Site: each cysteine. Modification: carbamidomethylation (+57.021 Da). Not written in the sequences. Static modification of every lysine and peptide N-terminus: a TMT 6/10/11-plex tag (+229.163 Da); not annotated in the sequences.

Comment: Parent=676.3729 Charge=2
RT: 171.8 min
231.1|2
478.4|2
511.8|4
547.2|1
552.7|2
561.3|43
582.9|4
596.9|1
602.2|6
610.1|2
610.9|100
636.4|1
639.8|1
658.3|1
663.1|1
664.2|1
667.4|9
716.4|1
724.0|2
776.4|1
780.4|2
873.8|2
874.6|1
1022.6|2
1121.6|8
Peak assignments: [(231.1, "y2 +VL"), (1022.6, "b7"), (1121.6, "b8 +V"), (667.4, "prec-H2O++")]
Proposed sequence: TNSTFNQVVL [fairly high, 90%]
Modifications: only the fixed ones; Chemical formula: C57[13C]4H99N14[15N]O19; Bonds covered: 2 of 9; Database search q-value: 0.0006; Observed mass: 1350.731 Da; Stretches of unproven order: T1-Q7, V9-L10

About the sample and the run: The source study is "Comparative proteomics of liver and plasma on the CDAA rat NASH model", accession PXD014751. The sample was prepared from Rattus norvegicus. The sample: strain: Han Wistar (RjHan:WI); time: 12 weeks on diet; diet: CDAA and CSAA animals mixed in one TMT plex. Proteins were subjected to digestion with trypsin. Tandem mass spectra were obtained on Orbitrap Fusion Lumos by means of CID fragmentation. Fragments were measured at unit resolution, so match them within 0.5 m/z.